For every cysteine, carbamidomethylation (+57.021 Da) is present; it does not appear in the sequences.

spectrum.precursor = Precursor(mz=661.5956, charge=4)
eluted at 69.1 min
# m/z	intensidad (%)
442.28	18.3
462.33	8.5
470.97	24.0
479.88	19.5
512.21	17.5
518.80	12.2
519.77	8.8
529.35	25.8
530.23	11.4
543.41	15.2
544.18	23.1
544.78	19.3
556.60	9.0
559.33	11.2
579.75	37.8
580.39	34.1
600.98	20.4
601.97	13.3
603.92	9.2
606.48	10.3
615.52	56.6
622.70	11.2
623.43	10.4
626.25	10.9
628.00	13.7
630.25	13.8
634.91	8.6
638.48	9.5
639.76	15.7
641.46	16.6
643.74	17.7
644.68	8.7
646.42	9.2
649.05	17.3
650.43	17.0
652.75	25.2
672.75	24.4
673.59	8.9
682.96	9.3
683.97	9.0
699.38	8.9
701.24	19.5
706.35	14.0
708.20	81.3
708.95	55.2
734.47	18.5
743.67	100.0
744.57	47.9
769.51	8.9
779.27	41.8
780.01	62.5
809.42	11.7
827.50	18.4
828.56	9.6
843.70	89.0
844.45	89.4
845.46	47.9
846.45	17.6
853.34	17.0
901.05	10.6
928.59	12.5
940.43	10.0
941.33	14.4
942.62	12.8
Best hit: QASEITASGIEAAANAAGQAAAQAASGKK
ID confidence: very likely, 90%
Modifications: none | Error: +10.3 ppm | Matched intensity: 30% | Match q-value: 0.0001
Interpreted peaks: 743.67: y_17^2+ or b_16^2+, 843.70: y_19^2+, 708.20: y_16^2+ or b_15^2+, 615.52: y_14^2+, 779.27: y_18^2+ or b_17^2+, 529.35: b_5, 630.25: b_6, 942.62: b_21^2+, 928.59: y_21^2+, 530.23: b_5 iso1

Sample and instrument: Cells washed in phosphate buffer, sonicated, proteins precipitated with 2D Clean-Up kit, resuspended in urea buffer; label-free LC-MS/MS on Orbitrap Fusion. The sample: organism: Azotobacter chroococcum; strain: NCIMB 8003; material: cells. The proteins were cleaved with trypsin. MS instrument: Orbitrap Fusion | fragmentation: CID. Fragment masses are of low resolution, good to about 0.5 m/z.